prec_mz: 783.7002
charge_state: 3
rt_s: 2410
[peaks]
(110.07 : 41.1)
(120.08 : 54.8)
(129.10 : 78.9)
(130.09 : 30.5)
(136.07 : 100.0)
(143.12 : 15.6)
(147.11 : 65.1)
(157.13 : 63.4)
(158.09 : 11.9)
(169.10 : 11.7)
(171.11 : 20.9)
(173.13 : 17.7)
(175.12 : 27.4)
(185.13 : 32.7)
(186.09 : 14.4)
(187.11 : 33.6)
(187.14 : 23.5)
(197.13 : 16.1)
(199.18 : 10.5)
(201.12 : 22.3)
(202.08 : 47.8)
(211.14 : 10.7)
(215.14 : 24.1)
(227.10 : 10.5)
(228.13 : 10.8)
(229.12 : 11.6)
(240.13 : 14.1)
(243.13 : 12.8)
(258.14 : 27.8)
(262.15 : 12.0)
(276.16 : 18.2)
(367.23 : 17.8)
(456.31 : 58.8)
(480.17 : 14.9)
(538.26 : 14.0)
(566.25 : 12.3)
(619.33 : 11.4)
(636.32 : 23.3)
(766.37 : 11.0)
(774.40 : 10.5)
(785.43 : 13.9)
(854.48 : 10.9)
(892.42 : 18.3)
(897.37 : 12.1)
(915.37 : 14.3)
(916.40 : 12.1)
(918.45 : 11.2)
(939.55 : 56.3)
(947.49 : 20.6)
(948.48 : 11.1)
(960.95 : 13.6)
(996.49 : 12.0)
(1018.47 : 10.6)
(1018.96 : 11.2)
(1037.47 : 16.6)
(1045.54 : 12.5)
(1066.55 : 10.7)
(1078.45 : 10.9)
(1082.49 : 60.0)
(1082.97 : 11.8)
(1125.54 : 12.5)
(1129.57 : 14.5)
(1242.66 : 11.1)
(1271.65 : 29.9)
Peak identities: 110.07 [imm(H)]; 120.08 [imm(F)]; 129.10 [y1-H2O]; 130.09 [y1-NH3]; 136.07 [imm(Y)]; 147.11 [y1]; 157.13 [a2]; 185.13 [b2]; 215.14 [int(IE-CO)]; 227.10 [int(PE)]; 243.13 [int(IE)]; 258.14 [y2-H2O]; 276.16 [y2]; 538.26 [a5]; 566.25 [b5]; 636.32 [y10++]; 785.43 [y6-H2O]; 892.42 [y14++]; 897.37 [b8-H2O]; 915.37 [b8]; 916.40 [b15++]; 960.95 [y15++]; 1018.47 [y16++]; 1037.47 [b17++]; 1045.54 [y8]; 1078.45 [b9]; 1082.97 [y17++]; 1271.65 [y10]
Shortlist:
* AIEDHFDSYPELERELEEK, 99%
Modified residues: none
Matched intensity: 53%

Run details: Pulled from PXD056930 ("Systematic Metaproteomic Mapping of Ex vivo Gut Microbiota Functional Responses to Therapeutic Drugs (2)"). The study tests how 312 therapeutic compounds affect the metaproteomes of six ex vivo cultured human gut microbiota, looking at functional redundancy and antimicrobial resistance proteins. This deposit holds two label-free runs from the drug-screen plates. Conditions of this sample: organism: human gut metagenome; material: feces (ex vivo cultured gut microbiota). Enzyme: trypsin. Fragment spectra were generated by HCD and measured on Orbitrap Exploris 480.